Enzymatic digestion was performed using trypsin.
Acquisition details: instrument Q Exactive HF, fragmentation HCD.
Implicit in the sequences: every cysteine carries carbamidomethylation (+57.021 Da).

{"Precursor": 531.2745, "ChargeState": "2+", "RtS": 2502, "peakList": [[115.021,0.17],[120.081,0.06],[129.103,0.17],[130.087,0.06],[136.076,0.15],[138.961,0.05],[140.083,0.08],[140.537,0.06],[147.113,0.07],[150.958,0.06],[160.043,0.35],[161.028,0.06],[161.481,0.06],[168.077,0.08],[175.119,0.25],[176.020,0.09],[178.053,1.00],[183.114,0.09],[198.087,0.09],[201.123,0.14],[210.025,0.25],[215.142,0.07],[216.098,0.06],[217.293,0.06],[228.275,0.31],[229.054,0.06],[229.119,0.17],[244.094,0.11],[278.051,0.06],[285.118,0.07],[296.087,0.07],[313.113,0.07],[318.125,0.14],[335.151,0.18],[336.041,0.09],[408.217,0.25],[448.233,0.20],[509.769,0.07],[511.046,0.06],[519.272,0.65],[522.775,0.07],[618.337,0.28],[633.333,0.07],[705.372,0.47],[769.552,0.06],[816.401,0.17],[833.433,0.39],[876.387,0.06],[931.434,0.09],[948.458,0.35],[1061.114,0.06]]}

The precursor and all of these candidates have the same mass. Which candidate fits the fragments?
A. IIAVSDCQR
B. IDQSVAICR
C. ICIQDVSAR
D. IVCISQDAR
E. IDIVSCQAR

Best fit: B
b and y ions matched to peaks: 2 for A, 9 for B, 3 for C, 3 for D and 5 for E.

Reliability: 0.99
Explained peaks: y1 = 175.119, int(QS-H2O) = 198.087, a2 = 201.123, int(QS) = 216.098, b2 = 229.119, int(DQ) = 244.094, y2-NH3 = 318.125, y2 = 335.151, y7-H2O++ = 408.217, y3 = 448.233, y4 = 519.272, y5 = 618.337, y6 = 705.372, y7-NH3 = 816.401, y7 = 833.433, y8-NH3 = 931.434, y8 = 948.458